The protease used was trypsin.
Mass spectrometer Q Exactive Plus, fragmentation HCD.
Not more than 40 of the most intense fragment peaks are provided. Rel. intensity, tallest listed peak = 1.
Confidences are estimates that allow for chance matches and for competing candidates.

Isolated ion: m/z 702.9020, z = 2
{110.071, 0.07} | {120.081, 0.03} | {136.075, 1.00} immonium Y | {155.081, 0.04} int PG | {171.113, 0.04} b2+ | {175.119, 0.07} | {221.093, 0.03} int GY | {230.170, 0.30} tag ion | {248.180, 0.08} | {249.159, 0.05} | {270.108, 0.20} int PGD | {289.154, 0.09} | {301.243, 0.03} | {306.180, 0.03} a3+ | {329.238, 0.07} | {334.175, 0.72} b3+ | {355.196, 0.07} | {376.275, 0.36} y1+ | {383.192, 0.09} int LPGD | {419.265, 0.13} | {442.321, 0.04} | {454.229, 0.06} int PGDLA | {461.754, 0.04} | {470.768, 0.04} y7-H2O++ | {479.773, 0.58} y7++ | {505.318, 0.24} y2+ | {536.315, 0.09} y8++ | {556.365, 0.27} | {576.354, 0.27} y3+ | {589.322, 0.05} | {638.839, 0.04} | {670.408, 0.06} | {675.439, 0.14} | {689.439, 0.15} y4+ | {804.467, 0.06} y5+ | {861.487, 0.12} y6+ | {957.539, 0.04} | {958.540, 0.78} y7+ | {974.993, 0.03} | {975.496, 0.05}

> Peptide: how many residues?
Residue count: 11.

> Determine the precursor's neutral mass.
That works out to 1403.789 Da: (m/z − 1.00728) × 2.

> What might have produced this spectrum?
LGYLPGDLAEK(tmt)
P(correct): 99%
Lower-ranked matches: n/a

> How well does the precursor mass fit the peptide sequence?
A theoretical m/z of 702.9004 puts the error at +2.2 ppm.

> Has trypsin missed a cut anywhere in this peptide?
Missed cleavages: none.

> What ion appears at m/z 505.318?
For m/z 505.318, the assignment is y2+: the last 2 residues (EK), charge 1+.